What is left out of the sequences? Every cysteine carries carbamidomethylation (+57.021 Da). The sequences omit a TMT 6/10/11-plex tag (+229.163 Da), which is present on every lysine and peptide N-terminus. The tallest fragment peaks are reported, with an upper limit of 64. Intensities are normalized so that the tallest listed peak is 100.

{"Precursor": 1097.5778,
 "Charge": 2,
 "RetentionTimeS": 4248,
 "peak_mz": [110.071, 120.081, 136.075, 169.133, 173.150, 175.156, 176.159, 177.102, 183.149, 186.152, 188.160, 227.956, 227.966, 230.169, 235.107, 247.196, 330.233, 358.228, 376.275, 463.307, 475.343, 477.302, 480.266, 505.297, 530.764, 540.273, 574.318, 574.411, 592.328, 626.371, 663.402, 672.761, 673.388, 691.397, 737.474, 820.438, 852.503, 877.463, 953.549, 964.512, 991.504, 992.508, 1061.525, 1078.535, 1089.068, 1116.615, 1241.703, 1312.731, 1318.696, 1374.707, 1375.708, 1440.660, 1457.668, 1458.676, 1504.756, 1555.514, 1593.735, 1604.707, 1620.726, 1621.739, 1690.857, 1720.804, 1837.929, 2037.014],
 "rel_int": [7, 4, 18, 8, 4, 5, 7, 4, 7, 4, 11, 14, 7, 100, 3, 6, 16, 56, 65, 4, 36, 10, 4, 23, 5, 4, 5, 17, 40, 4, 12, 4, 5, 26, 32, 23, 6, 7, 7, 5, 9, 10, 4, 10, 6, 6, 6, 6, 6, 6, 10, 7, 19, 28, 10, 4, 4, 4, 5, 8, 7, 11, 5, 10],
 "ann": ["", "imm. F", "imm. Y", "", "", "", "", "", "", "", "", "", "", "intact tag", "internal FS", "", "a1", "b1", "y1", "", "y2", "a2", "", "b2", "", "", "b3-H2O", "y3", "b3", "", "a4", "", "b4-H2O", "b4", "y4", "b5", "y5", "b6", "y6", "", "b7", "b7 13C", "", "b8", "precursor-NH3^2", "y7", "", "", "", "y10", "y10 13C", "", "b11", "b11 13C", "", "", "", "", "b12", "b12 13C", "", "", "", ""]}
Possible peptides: {"QFSVEGNSYTDYVVK": "99%"}
Modifications: only the fixed ones | Mass error: +2.3 ppm | Observed mass: 2193.141 Da | Stretches of unproven order: none

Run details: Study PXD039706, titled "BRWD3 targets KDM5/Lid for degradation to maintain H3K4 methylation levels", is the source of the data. Sample: Drosophila melanogaster. Sample details: material: embryos; time: 18-24 h after egg laying; extract: anti-HA immunoprecipitation; mixed conditions: BRWD3-HA IP and Oregon-R control IP, 3 replicates each. The sample was digested using trypsin. The spectra come from Orbitrap Fusion, and fragmentation was by HCD.